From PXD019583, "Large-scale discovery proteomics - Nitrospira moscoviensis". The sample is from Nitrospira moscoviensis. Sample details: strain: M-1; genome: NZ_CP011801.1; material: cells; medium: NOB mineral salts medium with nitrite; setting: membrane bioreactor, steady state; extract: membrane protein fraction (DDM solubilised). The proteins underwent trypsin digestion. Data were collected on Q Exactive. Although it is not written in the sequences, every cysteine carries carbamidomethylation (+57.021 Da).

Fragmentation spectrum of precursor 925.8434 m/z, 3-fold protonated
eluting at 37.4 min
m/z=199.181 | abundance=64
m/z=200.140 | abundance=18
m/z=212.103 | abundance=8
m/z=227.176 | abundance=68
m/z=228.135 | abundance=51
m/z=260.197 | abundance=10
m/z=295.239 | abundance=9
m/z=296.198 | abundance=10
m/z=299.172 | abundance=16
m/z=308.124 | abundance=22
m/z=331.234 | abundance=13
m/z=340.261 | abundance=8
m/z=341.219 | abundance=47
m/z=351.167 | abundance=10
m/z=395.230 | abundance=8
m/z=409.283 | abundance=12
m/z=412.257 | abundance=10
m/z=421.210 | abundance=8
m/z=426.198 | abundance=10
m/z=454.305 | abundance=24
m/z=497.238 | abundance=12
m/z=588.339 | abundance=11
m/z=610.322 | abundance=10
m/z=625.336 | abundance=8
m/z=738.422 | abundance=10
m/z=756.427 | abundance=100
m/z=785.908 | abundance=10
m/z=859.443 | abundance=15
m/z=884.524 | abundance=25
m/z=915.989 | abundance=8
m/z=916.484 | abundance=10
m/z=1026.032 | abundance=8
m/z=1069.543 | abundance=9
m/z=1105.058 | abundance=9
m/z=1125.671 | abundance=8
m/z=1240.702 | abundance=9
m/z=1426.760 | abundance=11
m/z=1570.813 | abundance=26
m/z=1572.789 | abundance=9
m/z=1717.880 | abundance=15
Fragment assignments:
mz,ion
756.427,y8
227.176,b2
199.181,a2
228.135,internal IN
341.219,internal LIN
1570.813,y16
884.524,y9
454.305,b4
308.124,internal SGY
200.140,internal IN-CO
299.172,internal NLA
859.443,y17²⁺
1717.880,y17
331.234,y3
497.238,internal PAGAEA
1426.760,y14
588.339,y6
785.908,y16²⁺
916.484,y18²⁺ isotope
738.422,y8-H2O
426.198,internal PAGAE
260.197,y2
412.257,internal INLA
1240.702,y12
1069.543,y21²⁺
1105.058,y22²⁺
1125.671,y11
421.210,internal SGYL
915.989,y18²⁺
340.261,b3
1026.032,y20²⁺
Matches: {"LLINLASGYLFGSGEDQLKPAGAEALK": "confident"}
Modified residues: none
Monoisotopic mass: 2774.4854 Da
Error: +8.3 ppm
Intensity explained: 89%
Bonds covered: 17 of 26
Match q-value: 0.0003
Source protein: Putative Outer membrane protein, OmpA/MotB family (NITMOv2_0198, A0A0K2G6R5)
Position in protein: 298-324
Taxon: Nitrospira moscoviensis
Observed mass: 2774.508 Da
Order not shown by the fragments: G8-Y9, G12-S13, G14-E15, Q17-L18, P20-A21, G22-E24, L26-K27